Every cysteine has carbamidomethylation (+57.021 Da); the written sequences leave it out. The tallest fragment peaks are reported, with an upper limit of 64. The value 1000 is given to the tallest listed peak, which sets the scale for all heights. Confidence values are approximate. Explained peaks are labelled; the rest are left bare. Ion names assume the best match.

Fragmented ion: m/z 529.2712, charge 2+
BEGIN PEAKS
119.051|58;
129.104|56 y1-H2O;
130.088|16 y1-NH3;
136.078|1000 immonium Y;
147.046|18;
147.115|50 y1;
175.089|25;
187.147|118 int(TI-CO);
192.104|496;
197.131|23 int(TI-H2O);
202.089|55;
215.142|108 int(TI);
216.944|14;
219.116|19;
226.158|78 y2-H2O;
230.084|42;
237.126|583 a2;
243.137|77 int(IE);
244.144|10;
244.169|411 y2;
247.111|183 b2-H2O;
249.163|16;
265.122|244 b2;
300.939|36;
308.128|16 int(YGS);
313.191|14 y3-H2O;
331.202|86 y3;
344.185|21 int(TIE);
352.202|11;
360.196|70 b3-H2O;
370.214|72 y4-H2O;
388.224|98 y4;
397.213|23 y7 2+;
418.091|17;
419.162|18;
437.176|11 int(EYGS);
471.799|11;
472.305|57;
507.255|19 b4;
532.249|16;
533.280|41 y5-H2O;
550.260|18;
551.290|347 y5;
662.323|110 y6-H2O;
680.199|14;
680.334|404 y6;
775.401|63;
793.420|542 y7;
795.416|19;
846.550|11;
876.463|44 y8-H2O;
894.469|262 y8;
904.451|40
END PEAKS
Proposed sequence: YTIEYGSPK
Reliability: 0.99
Mods: none; Formula: C49H72N10O16; Precursor mass error: +14.2 ppm; Backbone bonds with an ion: 8 of 8; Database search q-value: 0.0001; Neutral mass: 1056.528 Da; Residues whose order the peaks leave open: none

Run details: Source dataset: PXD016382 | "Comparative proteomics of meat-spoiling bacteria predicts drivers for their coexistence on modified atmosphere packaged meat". Experimental condition: material: bacterial cells; medium: meat simulation medium; time: exponential growth phase. Protease used: trypsin. The instrument was Q Exactive HF-X, and the fragmentation method was HCD.